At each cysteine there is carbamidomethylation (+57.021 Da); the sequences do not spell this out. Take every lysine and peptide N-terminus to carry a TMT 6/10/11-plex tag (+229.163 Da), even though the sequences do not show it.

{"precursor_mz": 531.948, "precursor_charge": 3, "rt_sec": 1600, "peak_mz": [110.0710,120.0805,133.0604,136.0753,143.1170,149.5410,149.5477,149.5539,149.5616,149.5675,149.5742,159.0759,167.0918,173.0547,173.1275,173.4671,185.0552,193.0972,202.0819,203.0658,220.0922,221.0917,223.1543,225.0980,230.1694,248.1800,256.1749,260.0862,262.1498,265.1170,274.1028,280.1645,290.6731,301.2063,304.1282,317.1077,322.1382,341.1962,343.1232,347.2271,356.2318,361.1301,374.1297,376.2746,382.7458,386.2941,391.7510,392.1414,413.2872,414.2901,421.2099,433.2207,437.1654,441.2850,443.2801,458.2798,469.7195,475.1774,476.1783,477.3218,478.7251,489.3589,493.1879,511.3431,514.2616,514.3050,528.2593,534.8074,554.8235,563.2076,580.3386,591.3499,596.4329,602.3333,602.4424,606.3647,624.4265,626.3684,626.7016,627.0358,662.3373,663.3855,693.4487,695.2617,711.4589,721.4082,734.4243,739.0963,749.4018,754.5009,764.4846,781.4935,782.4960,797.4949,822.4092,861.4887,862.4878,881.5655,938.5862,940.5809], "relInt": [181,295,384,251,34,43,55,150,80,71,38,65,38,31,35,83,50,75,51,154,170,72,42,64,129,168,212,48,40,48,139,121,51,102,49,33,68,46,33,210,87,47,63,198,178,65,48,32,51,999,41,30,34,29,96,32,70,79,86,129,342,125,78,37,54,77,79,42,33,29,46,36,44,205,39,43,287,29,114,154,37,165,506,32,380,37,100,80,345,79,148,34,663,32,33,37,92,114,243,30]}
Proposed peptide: AIPLSAVGYTGDSN, 0.99
Elemental formula: C67[13C]4H113N16[15N]O24; Theoretical neutral mass: 1592.8249 Da; Matched intensity: 50%; Cleavages seen: 12 of 13; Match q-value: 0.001; Source protein: Glucoamylase (CTHT_0002240, G0RZA2); Precursor neutral mass: 1592.822 Da; Termini: one end was not made by the enzyme; Residues whose order the peaks leave open: G11-D12
Marked peaks: 133.0604 = y1+ | 220.0922 = y2+ | 392.1414 = y4+ | 493.1879 = y5+ | 301.2063 = b1+ | 414.2901 = b2+ | 511.3431 = b3+ | 624.4265 = b4+ | 711.4589 = b5+ | 782.4960 = b6+ | 881.5655 = b7+ | 938.5862 = b8+ | 202.0819 = y2-H2O+ | 203.0658 = y2-NH3+ | 317.1077 = y3-H2O+ | 374.1297 = y4-H2O+ | 475.1774 = y5-H2O+ | 695.2617 = y7-H2O+ | 693.4487 = b5-H2O+ | 764.4846 = b6-H2O+ | 386.2941 = a2+ | 596.4329 = a4+ | 754.5009 = a6+ | 159.0759 = internal SA | 173.0547 = internal GD | 193.0972 = internal GY-CO | 221.0917 = internal GY | 260.0862 = internal GDS | 265.1170 = internal YT | 274.1028 = internal TGD | 304.1282 = internal GYT-H2O | 322.1382 = internal GYT | 421.2099 = internal VGYT | 437.1654 = internal YTGD | 136.0753 = immonium Y | 230.1694 = tag ion

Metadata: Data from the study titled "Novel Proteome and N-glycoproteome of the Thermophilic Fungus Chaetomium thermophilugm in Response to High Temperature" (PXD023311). Taxon: Thermochaetoides thermophila. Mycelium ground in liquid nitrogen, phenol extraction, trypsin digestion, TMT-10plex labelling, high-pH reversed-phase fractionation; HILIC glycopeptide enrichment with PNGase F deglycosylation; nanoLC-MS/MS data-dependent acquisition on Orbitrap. Conditions of this sample: strain: CGMCC 3.17990; material: mycelium; medium: CCM medium; time: 3 days growth; temperature: 30, 50 and 55 °C mixed in one TMT set; fraction: 3. The enzyme used for digestion was trypsin. Spectra from Q Exactive Plus, fragmentation method HCD.